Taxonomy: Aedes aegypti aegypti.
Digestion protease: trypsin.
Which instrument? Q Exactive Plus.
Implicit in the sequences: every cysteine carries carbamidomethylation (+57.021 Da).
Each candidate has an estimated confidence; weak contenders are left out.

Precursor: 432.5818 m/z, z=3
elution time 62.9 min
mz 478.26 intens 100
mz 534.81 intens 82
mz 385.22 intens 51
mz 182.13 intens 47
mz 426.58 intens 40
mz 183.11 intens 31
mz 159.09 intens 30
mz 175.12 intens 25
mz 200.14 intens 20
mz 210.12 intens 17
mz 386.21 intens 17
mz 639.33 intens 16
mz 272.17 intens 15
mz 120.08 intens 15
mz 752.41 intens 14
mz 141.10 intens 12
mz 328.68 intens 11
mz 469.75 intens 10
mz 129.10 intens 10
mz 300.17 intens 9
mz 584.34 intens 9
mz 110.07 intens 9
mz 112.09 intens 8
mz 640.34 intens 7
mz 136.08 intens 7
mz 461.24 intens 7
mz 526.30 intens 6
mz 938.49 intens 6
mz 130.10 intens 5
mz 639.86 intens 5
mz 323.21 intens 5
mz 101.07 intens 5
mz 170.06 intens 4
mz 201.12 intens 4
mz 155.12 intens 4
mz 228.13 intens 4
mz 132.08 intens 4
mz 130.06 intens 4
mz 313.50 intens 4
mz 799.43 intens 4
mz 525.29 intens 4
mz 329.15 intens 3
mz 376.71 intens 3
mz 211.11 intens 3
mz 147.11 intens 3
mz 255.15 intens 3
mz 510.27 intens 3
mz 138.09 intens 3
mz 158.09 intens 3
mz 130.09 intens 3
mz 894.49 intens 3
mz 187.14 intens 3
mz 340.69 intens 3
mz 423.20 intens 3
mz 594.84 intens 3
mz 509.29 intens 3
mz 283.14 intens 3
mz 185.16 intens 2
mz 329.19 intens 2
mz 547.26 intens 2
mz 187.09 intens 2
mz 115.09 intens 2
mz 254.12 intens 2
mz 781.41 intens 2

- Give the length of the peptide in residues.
  It has 10 residues.

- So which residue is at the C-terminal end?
  R = arginine.

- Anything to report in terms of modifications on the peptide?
  No modification to report.

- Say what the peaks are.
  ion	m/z
y7^2	478.26
y8^2	534.81
y6^2	385.22
precursor-H2O^3	426.58
imm W	159.09
y1	175.12
a2	200.14
b2-H2O	210.12
y3	386.21
y5-NH3	639.33
internal IW-CO	272.17
y6-NH3	752.41
y5^2	328.68
y7-NH3^2	469.75
internal IW	300.17
y9^2	584.34
imm R-NH3	112.09
y8-NH3^2	526.30
y7-NH3	938.49
b3-H2O	323.21
a1	101.07
b2	228.13
y4-NH3	525.29
y6-NH3^2	376.71
b2-NH3	211.11
b4-NH3	510.27
y1-NH3	158.09
b4-H2O	509.29

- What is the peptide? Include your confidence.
  QVIWLNRPNR (almost certain, 99%)

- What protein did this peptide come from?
  AAEL008829-PA (AaeL_AAEL008829, A0A1S4FKP5), residues 1245 to 1254.

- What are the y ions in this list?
  y1, y3, y5, y6, y7, y8 and y9.